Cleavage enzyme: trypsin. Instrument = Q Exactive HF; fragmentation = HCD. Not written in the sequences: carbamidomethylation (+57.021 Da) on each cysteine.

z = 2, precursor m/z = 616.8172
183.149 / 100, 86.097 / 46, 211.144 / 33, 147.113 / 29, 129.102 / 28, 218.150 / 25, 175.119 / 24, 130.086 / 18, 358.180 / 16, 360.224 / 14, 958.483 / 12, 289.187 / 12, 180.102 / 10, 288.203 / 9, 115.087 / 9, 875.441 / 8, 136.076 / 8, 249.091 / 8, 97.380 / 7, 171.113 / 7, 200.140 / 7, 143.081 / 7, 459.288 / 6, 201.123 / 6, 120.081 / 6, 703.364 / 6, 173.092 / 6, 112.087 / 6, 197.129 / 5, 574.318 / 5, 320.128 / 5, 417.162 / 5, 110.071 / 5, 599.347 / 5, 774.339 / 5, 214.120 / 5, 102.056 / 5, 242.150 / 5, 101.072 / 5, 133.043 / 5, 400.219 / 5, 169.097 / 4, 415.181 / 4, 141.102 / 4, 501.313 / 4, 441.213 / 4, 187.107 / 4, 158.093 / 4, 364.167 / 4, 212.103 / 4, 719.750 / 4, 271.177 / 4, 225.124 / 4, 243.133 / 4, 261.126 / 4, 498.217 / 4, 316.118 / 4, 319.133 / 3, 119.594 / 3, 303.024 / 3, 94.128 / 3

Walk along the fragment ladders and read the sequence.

In neutral form, the 2+ precursor at m/z 616.8172 has a mass of 1231.620 Da.

y series, C-terminal end first, starting from the mass of water plus a proton (19.018):
y1 147.113: +128.095 = K
y2 218.150: +71.037 = A
y3 289.187: +71.037 = A
y4 360.224: +71.037 = A
y5 459.288: +99.064 = V
y6 574.318: +115.030 = D
y7 703.364: +129.046 = E
y9 875.441: +172.077 = a gap that could be A + T
From: last y ion; to: whole peptide (MH+); difference: 357.19 = a gap, left open

Here is the b series, read from the N-terminus and starting from a proton (1.007):
b2 211.144: +210.137 = a gap that could be L/I + P
b3 358.180: +147.036 = M(+15.99)
b 774.339: +416.159 = a gap, left open

Partial sequence: <210.137>M[Oxidation]<172.077>EDVAAAK.

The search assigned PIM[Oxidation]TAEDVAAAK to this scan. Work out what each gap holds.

210.137: PI, 210.137 by calculation
172.077: TA, 172.085 by calculation
Whole peptide: calculated 1231.612 Da, measured 1231.620.

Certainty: 99%
Explained peaks: 86.097 Imm-L/I; 102.056 Imm-E; 115.087 int AA-CO; 129.102 y1-H2O+; 130.086 y1-NH3+; 143.081 int AA; 147.113 y1+; 171.113 int VA; 173.092 int TA; 183.149 a2+; 200.140 y2-H2O+; 201.123 y2-NH3+; 211.144 b2+; 214.120 int AAA; 218.150 y2+; 242.150 int VAA; 249.091 int M[Oxidation]T; 261.126 int IM[Oxidation]; 271.177 y3-H2O+; 289.187 y3+; 320.128 int M[Oxidation]TA; 358.180 b3+; 360.224 y4+; 415.181 int AEDV; 417.162 int TAED; 441.213 b4-H2O+; 459.288 y5+; 574.318 y6+; 703.364 y7+; 774.339 b7+; 875.441 y9+; 958.483 y10-CH4SO+